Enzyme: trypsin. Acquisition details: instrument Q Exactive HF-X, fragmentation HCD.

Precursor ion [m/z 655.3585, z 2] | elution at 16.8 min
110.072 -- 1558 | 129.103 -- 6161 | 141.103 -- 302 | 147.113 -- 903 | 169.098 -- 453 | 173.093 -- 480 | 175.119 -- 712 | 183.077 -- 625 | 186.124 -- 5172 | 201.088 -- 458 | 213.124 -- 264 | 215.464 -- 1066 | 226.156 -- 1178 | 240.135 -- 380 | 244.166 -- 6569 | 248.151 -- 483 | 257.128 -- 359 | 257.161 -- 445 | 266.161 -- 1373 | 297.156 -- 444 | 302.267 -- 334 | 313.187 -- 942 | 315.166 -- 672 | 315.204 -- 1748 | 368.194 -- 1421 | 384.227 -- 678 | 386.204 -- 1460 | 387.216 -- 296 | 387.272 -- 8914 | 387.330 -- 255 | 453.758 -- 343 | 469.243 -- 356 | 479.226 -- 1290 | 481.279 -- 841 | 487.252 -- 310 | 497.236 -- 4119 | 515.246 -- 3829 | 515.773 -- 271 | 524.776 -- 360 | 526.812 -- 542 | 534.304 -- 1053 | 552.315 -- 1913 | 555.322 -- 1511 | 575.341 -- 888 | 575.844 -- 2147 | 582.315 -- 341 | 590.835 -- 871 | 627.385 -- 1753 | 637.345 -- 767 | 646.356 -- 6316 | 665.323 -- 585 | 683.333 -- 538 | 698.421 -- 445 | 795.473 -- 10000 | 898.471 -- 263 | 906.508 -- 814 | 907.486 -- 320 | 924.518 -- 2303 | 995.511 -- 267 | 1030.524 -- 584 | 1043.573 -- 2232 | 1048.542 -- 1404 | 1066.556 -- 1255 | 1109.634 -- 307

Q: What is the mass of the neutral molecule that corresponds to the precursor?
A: With 1.00728 as the proton mass, (m/z − 1.00728) × 2 = 1308.702 Da.

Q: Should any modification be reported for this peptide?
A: No, none to report.

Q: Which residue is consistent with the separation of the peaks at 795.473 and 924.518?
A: The interval measures 129.045 and matches glutamate (E), residue mass 129.043.

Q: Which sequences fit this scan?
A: EAGKEPAPSKAPK (secure)

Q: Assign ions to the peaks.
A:
y1-H2O 129.10
PA-CO internal 141.10
y1 147.11
PA internal 169.10
a2 173.09
b2-H2O 183.08
GK internal 186.12
b2 201.09
y2-H2O 226.16
y2 244.17
AGK internal 257.16
GKE-H2O internal 297.16
PSK internal 313.19
GKE internal 315.17
y3 315.20
b4-H2O 368.19
APSK internal 384.23
b4 386.20
y9-H2O++ 453.76
PAPSK internal 481.28
a5 487.25
b5-H2O 497.24
b5 515.25
b11-H2O++ 524.78
y10++ 526.81
PAPSKA internal 552.32
y11++ 555.32
b12++ 582.32
y12++ 590.84
y6 627.39
precursor-H2O++ 646.36
b7-H2O 665.32
b7 683.33
y7 698.42
y8 795.47
y9-H2O 906.51
y9-NH3 907.49
y9 924.52
b10 995.51
b11-H2O 1048.54
b11 1066.56
y11 1109.63

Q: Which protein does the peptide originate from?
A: 60S ribosomal protein L7a (Esi_0043_0040, D8LN40), residues 114 to 126.

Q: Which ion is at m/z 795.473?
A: m/z 795.473: y8, the last 8 residues (PAPSKAPK), charge 1+.